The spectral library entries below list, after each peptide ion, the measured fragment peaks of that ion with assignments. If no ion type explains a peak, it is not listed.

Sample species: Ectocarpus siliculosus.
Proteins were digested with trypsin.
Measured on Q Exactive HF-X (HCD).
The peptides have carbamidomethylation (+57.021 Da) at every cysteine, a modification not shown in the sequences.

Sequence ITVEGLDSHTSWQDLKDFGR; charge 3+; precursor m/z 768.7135
<pre>
mass: 173.129, y: 47, assignment: internal TV-CO
mass: 175.119, y: 30, assignment: y(1)
mass: 187.144, y: 64, assignment: a(2)
mass: 197.129, y: 55, assignment: b(2)-H2O
mass: 201.123, y: 38, assignment: internal TV
mass: 215.139, y: 57, assignment: b(2)
mass: 229.118, y: 20, assignment: internal VE
mass: 296.198, y: 37, assignment: b(3)-H2O
mass: 379.209, y: 62, assignment: y(3)
mass: 494.236, y: 40, assignment: y(4)
mass: 622.334, y: 21, assignment: y(5)
mass: 664.311, y: 14, assignment: y(17)³⁺
mass: 697.335, y: 26, assignment: y(18)³⁺
mass: 731.016, y: 13, assignment: y(19)³⁺
mass: 731.354, y: 20, assignment: y(19)³⁺ iso1
mass: 735.417, y: 30, assignment: y(6)
mass: 745.363, y: 21, assignment: y(12)²⁺
mass: 788.880, y: 46, assignment: y(13)²⁺
mass: 846.388, y: 38, assignment: y(14)²⁺
mass: 850.445, y: 26, assignment: y(7)
mass: 902.931, y: 16, assignment: y(15)²⁺
mass: 922.438, y: 20, assignment: y(16)-H2O²⁺
mass: 931.447, y: 100, assignment: y(16)²⁺
mass: 978.495, y: 24, assignment: y(8)
mass: 986.963, y: 38, assignment: y(17)-H2O²⁺
mass: 995.969, y: 81, assignment: y(17)²⁺
mass: 1045.501, y: 72, assignment: y(18)²⁺
mass: 1087.519, y: 15, assignment: y(19)-NH3²⁺
mass: 1096.027, y: 34, assignment: y(19)²⁺
mass: 1164.584, y: 17, assignment: y(9)
mass: 1251.614, y: 32, assignment: y(10)
mass: 1352.668, y: 31, assignment: y(11)
</pre>
Match confidence: secure, 99%

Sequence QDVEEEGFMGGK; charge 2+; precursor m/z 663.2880
<pre>
mass: 101.071, y: 6, assignment: a(1)
mass: 102.055, y: 8, assignment: immonium E
mass: 120.081, y: 100, assignment: immonium F
mass: 129.103, y: 13, assignment: y(1)-H2O
mass: 147.113, y: 7, assignment: y(1)
mass: 204.134, y: 11, assignment: y(2)
mass: 226.082, y: 6, assignment: b(2)-H2O
mass: 244.092, y: 11, assignment: b(2)
mass: 261.155, y: 16, assignment: y(3)
mass: 326.134, y: 6, assignment: b(3)-NH3
mass: 334.138, y: 7, assignment: internal EGF
mass: 343.162, y: 6, assignment: b(3)
mass: 392.198, y: 9, assignment: y(4)
mass: 596.285, y: 10, assignment: y(6)
mass: 654.271, y: 15, assignment: p-H2O²⁺
mass: 725.322, y: 8, assignment: y(7)
mass: 854.375, y: 11, assignment: y(8)
mass: 983.411, y: 10, assignment: y(9)
mass: 1082.486, y: 6, assignment: y(10)
</pre>
Match confidence: secure, 99%

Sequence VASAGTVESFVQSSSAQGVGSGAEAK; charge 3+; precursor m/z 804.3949
<pre>
mass: 171.113, y: 19, assignment: b(2)
mass: 198.087, y: 8, assignment: internal QS-H2O
mass: 201.123, y: 6, assignment: y(2)-NH3
mass: 216.099, y: 8, assignment: internal QS
mass: 218.150, y: 18, assignment: y(2)
mass: 228.135, y: 12, assignment: internal VQ
mass: 240.134, y: 10, assignment: b(3)-H2O
mass: 258.145, y: 9, assignment: b(3)
mass: 287.137, y: 7, assignment: internal SAQ
mass: 311.172, y: 12, assignment: b(4)-H2O
mass: 329.182, y: 11, assignment: b(4)
mass: 347.192, y: 9, assignment: y(3)
mass: 418.230, y: 6, assignment: y(4)
mass: 463.217, y: 6, assignment: internal VESF
mass: 469.243, y: 16, assignment: b(6)-H2O
mass: 475.253, y: 18, assignment: y(5)
mass: 487.253, y: 9, assignment: b(6)
mass: 562.283, y: 21, assignment: y(6)
mass: 568.311, y: 15, assignment: b(7)-H2O
mass: 586.326, y: 8, assignment: b(7)
mass: 601.295, y: 6, assignment: y(7)-H2O
mass: 619.306, y: 90, assignment: y(7)
mass: 673.321, y: 7, assignment: y(15)-H2O²⁺
mass: 697.351, y: 6, assignment: b(8)-H2O
mass: 715.365, y: 8, assignment: b(8)
mass: 718.376, y: 24, assignment: y(8)
mass: 775.396, y: 100, assignment: y(9)
mass: 784.386, y: 14, assignment: b(9)-H2O
mass: 802.397, y: 10, assignment: b(9)
mass: 885.447, y: 8, assignment: y(10)-H2O
mass: 886.429, y: 29, assignment: y(10)-NH3
mass: 903.455, y: 31, assignment: y(10)
mass: 913.441, y: 7, assignment: y(19)²⁺
mass: 931.453, y: 23, assignment: b(10)-H2O
mass: 949.466, y: 14, assignment: b(10)
mass: 974.493, y: 28, assignment: y(11)
mass: 1030.520, y: 10, assignment: b(11)-H2O
mass: 1048.534, y: 13, assignment: b(11)
mass: 1061.523, y: 28, assignment: y(12)
mass: 1148.556, y: 23, assignment: y(13)
mass: 1176.589, y: 6, assignment: b(12)
mass: 1235.588, y: 26, assignment: y(14)
mass: 1346.623, y: 10, assignment: y(15)-NH3
mass: 1363.642, y: 11, assignment: y(15)
</pre>
Match confidence: secure, 99%

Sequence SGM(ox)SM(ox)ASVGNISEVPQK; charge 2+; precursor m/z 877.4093
<pre>
mass: 147.113, y: 3, assignment: y(1)
mass: 198.124, y: 3, assignment: internal PQ-CO
mass: 226.119, y: 18, assignment: internal PQ
mass: 235.075, y: 4, assignment: internal M(ox)S
mass: 244.129, y: 2, assignment: internal SVG
mass: 257.161, y: 2, assignment: y(2)-H2O
mass: 258.145, y: 3, assignment: y(2)-NH3
mass: 275.171, y: 4, assignment: y(2)
mass: 292.097, y: 6, assignment: b(3)
mass: 306.110, y: 2, assignment: internal SM(ox)A
mass: 354.214, y: 4, assignment: y(3)-H2O
mass: 355.200, y: 2, assignment: y(3)-NH3
mass: 361.116, y: 4, assignment: b(4)-H2O
mass: 372.224, y: 100, assignment: y(3)
mass: 379.128, y: 4, assignment: b(4)
mass: 471.294, y: 14, assignment: y(4)
mass: 508.153, y: 6, assignment: b(5)-H2O
mass: 526.163, y: 4, assignment: b(5)
mass: 533.203, y: 7, assignment: b(6)-CH4SO
mass: 579.189, y: 6, assignment: b(6)-H2O
mass: 597.201, y: 7, assignment: b(6)
mass: 600.336, y: 3, assignment: y(5)
mass: 620.230, y: 3, assignment: b(7)-CH4SO
mass: 666.220, y: 3, assignment: b(7)-H2O
mass: 684.233, y: 3, assignment: b(7)
mass: 687.366, y: 13, assignment: y(6)
mass: 719.301, y: 3, assignment: b(8)-CH4SO
mass: 765.287, y: 5, assignment: b(8)-H2O
mass: 783.304, y: 3, assignment: b(8)
mass: 800.450, y: 4, assignment: y(7)
mass: 845.414, y: 3, assignment: p-CH4SO²⁺
mass: 914.497, y: 4, assignment: y(8)
mass: 971.515, y: 27, assignment: y(9)
mass: 1003.446, y: 2, assignment: b(11)-CH4SO
mass: 1067.454, y: 3, assignment: b(11)
mass: 1070.585, y: 10, assignment: y(10)
mass: 1157.620, y: 16, assignment: y(11)
mass: 1228.653, y: 13, assignment: y(12)
mass: 1283.526, y: 2, assignment: b(13)
mass: 1365.581, y: 2, assignment: b(14)-NH3
mass: 1375.676, y: 2, assignment: y(13)
mass: 1376.680, y: 2, assignment: y(13) iso1
mass: 1382.585, y: 2, assignment: b(14)
mass: 1398.717, y: 2, assignment: y(14)-CH4SO
mass: 1462.732, y: 3, assignment: y(14)
</pre>
Match confidence: secure, 99%